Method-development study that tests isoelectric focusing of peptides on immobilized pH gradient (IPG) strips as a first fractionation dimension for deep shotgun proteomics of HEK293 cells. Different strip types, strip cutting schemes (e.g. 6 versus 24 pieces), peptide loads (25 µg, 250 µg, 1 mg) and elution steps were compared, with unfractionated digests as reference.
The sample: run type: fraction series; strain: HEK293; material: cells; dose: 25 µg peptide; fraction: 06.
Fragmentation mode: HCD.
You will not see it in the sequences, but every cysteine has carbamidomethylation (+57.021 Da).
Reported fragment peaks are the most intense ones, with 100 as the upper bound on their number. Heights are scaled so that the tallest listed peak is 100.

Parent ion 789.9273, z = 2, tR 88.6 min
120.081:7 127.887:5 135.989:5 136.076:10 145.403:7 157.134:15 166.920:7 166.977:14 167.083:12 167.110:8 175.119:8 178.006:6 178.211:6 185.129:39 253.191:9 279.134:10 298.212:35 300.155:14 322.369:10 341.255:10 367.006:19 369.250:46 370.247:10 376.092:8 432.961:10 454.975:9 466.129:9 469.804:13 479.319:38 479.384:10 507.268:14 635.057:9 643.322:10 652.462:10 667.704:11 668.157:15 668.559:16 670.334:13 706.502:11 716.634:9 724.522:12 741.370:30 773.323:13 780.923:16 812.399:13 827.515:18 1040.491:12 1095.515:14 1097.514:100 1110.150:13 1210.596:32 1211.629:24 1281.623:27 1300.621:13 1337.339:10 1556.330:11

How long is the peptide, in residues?
Residue count: 15.

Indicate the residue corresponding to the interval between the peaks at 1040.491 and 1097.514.
A gap of 57.023 fits glycine (G), residue mass 57.021.

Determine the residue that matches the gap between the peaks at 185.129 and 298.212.
Spacing 113.083 -> leucine or isoleucine (L/I), residue mass 113.084.

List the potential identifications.
1. ALIALGNNAAYAFNR, very high

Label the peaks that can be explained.
mz,ion
120.081,imm. F
136.076,imm. Y
157.134,a2
175.119,y1
185.129,b2
298.212,b3
341.255,a4
369.250,b4
507.268,y4
670.334,y5
741.370,y6
780.923,parent-H2O++
812.399,y7
1040.491,y9
1097.514,y10
1210.596,y11
1281.623,y12